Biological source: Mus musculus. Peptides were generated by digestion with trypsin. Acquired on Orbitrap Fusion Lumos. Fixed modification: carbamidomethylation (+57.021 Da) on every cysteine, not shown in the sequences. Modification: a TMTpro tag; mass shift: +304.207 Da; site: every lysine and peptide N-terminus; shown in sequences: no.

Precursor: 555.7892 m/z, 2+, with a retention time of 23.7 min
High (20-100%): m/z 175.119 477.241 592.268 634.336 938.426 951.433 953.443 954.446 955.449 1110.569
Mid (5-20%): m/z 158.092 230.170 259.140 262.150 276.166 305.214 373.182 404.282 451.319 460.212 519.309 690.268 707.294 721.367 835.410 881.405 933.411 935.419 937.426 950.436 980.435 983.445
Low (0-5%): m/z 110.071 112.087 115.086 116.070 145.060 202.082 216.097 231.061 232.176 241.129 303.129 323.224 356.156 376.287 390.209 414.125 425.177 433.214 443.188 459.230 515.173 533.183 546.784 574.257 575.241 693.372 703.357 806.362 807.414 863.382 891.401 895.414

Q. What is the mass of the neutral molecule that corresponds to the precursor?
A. Subtract 1.00728 from the m/z and multiply the result by 2: 1109.564 Da.

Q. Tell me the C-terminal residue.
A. Residue: arginine (R).

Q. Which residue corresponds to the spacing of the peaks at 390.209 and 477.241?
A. The peaks are 87.032 apart, matching serine (S) with residue mass 87.032.

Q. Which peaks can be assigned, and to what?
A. 477.241 y4, 592.268 y5, 1110.569 precursor, 175.119 y1, 634.336 b3, 519.309 b2, 404.282 b1, 259.140 y2-NH3, 158.092 y1-NH3, 707.294 y6, 835.410 b5, 721.367 b4, 373.182 y3-NH3, 276.166 y2, 305.214 intact tag, 460.212 y4-NH3, 690.268 y6-NH3, 459.230 y4-H2O, 575.241 y5-NH3, 112.087 immonium R-NH3, 703.357 b4-H2O, 390.209 y3, 376.287 a1, 574.257 y5-H2O, 202.082 internal SN, 807.414 a5, 216.097 internal NT, 546.784 precursor-H2O 2+, 693.372 a4, 303.129 internal SNT, 231.061 internal DD

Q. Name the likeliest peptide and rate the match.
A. VDDSNTR
Confidence in the match: very high, 99%

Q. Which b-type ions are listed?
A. b1, b2, b3, b4 and b5.

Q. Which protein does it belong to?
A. Discoidin domain-containing receptor 2 (Ddr2, Q62371), residues 393 to 399.

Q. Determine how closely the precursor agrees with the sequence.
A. m/z calculated: 555.7892. Resulting error: +0.1 ppm.